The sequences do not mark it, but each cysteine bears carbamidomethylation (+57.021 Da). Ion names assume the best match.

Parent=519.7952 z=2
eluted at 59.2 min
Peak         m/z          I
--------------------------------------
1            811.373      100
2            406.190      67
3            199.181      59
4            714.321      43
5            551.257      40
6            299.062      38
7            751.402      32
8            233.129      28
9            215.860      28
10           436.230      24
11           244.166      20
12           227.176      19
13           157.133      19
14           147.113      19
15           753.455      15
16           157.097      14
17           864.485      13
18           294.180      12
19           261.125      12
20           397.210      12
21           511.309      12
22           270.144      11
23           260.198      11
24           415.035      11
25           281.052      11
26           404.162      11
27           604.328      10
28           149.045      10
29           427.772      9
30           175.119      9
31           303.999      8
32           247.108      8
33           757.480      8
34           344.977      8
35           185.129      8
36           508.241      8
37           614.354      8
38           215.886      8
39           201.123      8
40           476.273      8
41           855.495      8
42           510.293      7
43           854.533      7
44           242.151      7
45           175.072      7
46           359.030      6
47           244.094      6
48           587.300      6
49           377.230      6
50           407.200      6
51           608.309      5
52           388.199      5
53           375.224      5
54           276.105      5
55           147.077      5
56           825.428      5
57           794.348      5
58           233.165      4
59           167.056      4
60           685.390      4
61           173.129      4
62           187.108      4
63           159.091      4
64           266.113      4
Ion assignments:
147.113  y1+ +K
244.166  y2+ +P
753.455  y7+
377.230  y7++
157.097  b2+ +GV
864.485  y8-H2O+
Candidate peptides:
* GVEPDIAIPK (confidence 90%)
PTMs: none; Molecular formula: C47H79N11O15; Matched intensity: 9%; Protein: Coiled-coil domain-containing protein 137 (CCDC137, Q17QR4); Position in protein: 105-114; Species: Bos taurus; Measured neutral mass: 1037.576 Da
Likely also present: IIPYDFNR (2+), giving y1+ 175.119, b2+ 227.176, y3+ 436.230, y4+ 551.257, y5+ 714.321, y6+ 811.373

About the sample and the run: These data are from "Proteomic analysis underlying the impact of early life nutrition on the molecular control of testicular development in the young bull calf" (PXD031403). The sample originates from Bos taurus. Sample conditions: material: testes parenchyma. Cleavage enzyme: trypsin. Which instrument and fragmentation? Q Exactive and HCD.